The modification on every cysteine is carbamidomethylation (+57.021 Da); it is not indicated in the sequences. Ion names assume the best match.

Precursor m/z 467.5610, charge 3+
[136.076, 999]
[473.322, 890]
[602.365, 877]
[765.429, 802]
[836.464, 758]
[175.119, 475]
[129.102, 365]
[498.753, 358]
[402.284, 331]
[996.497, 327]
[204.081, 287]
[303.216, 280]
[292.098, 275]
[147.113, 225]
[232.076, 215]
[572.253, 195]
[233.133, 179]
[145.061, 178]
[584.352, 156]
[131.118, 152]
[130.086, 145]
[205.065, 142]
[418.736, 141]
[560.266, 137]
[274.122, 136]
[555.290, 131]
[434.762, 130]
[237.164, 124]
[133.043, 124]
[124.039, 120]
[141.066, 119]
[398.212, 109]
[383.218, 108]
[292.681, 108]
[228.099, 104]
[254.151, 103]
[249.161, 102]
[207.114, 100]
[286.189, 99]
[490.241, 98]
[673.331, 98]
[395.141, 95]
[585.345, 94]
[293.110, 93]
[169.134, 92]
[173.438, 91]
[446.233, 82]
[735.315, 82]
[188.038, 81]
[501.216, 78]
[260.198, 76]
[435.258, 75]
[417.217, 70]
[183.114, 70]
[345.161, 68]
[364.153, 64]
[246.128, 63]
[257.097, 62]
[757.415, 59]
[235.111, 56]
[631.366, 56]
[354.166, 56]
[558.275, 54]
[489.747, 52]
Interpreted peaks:
  133.043 imm(C(cam))
  136.076 imm(Y)
  145.061 b2
  175.119 y1
  204.081 internal-CA-CO
  205.065 internal-GM(ox)
  228.099 b3-CH4SO
  232.076 internal-CA
  237.164 y4++
  246.128 internal-LC-CO
  274.122 internal-LC
  286.189 y2-NH3
  292.098 b3
  292.681 y5-H2O++
  303.216 y2
  345.161 internal-LCA
  364.153 internal-AYE
  383.218 y6++
  395.141 internal-CAY
  402.284 y3
  418.736 y7++
  446.233 p-CH4SO+++
  473.322 y4
  489.747 y8-H2O++
  490.241 y8-NH3++
  498.753 y8++
  501.216 b5-CH4SO
  555.290 y9++
  572.253 b6-CH4SO
  584.352 y5-H2O
  585.345 y5-NH3
  602.365 y5
  735.315 b7-CH4SO
  765.429 y6
  836.464 y7
  996.497 y8
Rank 1: SGM(ox)LCAYEAVKR [0.99]
Elemental formula: C58H97N17O19S2
Calculated monoisotopic mass: 1399.6588 Da
Matched intensity: 75%
Bond coverage: 10 of 11
Neutral mass: 1399.661 Da

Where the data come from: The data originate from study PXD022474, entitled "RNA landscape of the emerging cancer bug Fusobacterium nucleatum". Species of origin: Fusobacterium nucleatum subsp. nucleatum ATCC 23726. The study maps the RNA landscape of Fusobacterium nucleatum and tests the regulatory sRNA FoxI by proteomics. Total protein or outer membrane fractions were analysed from bacteria carrying an empty vector, a FoxI overexpression plasmid, or a plasmid expressing the mutant FoxI-3C, with a gel region of interest analysed. The sample: strain: ATCC 23726. The protease here was trypsin. MS2 spectra: HCD, acquired on Orbitrap Fusion.